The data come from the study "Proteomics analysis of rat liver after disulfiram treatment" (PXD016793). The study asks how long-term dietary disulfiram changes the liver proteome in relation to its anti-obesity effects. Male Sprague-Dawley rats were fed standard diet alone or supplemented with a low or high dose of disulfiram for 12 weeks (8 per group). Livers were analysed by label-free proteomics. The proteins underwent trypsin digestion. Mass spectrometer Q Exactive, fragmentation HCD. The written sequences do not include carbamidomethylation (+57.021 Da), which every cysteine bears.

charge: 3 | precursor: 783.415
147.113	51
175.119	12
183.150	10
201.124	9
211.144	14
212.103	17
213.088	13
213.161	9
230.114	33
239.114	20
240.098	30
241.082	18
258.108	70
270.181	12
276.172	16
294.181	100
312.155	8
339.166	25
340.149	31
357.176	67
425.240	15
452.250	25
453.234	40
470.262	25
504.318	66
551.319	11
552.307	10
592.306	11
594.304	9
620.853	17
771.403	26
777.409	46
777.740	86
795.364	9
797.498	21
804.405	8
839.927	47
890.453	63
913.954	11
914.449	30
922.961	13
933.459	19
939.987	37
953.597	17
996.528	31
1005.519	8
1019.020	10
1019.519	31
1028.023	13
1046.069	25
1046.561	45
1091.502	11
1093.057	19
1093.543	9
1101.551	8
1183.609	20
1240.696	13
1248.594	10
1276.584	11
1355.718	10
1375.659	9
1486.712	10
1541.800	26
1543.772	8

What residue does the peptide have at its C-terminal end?
The residue is lysine (K).

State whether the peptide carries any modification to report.
None.

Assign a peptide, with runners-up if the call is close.
QEVLVTHGEDTADRPPVPIFK
Confidence: very strong, 99%

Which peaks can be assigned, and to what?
{"y2": 294.181, "precursor-NH3+++": 777.740, "b2": 258.108, "b3": 357.176, "y4": 504.318, "y16++": 890.453, "y1": 147.113, "y15++": 839.927, "precursor-H2O+++": 777.409, "y19++ isotope": 1046.561, "b4-NH3": 453.234, "y17++": 939.987, "a2": 230.114, "y18++": 996.528, "b3-NH3": 340.149, "b19-NH3++": 1019.519, "b17-NH3++": 914.449, "b2-H2O": 240.098, "y14": 1541.800, "y14++": 771.403, "b4": 470.262, "b3-H2O": 339.166, "b4-H2O": 452.250, "y19++": 1046.069, "y7": 797.498, "int. TH": 239.114, "b20-NH3++": 1093.057, "b2-NH3": 241.082, "y11++": 620.853, "y8": 953.597, "y2-H2O": 276.172, "int. PI": 211.144, "b19++": 1028.023, "y11": 1240.696, "b17++": 922.961, "b5-H2O": 551.319, "b10-NH3": 1091.502, "b17-H2O++": 913.954, "int. PI-CO": 183.150, "b19-H2O++": 1019.020, "b5-NH3": 552.307, "y12": 1355.718, "int. VT": 201.124, "int. VL": 213.161, "b20++": 1101.551}

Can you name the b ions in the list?
b2, b3, b4, b17, b19 and b20.

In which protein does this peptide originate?
Cytochrome P450 2D1 (Cyp2d1, P10633), residues 91 to 111; it is shared, with other genes numbering 2.

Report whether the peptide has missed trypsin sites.
There are none.